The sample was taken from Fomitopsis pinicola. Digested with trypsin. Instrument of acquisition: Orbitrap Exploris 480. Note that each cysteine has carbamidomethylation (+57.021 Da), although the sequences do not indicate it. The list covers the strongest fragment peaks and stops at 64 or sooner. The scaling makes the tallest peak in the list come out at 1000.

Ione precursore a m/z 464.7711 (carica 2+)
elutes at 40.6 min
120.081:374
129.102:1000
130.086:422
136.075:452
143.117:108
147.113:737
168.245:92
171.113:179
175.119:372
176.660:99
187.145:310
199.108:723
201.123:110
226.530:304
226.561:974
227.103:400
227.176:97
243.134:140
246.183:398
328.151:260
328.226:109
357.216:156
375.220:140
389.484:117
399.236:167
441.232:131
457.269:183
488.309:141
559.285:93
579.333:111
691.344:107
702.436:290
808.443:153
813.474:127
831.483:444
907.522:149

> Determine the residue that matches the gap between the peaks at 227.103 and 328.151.
gap=101.048; residue=threonine (T); residue mass=101.048

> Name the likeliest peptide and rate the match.
PETLLEVK
Match confidence: very high
Other possibilities: none in contention

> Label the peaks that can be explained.
129.102 [y1-H2O], 130.086 [y1-NH3], 147.113 [y1], 199.108 [a2], 227.103 [b2], 227.176 [internal-LL], 243.134 [internal-LE], 246.183 [y2], 328.151 [b3], 328.226 [internal-TLL], 357.216 [y3-H2O], 375.220 [y3], 441.232 [b4], 457.269 [internal-ETLL], 488.309 [y4], 702.436 [y6], 813.474 [y7-H2O], 831.483 [y7]

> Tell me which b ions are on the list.
b2, b3 and b4.

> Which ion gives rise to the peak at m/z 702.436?
m/z 702.436 represents y6, namely the last 6 residues (TLLEVK), charge 1+.

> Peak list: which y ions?
y1, y2, y3, y4, y6 and y7.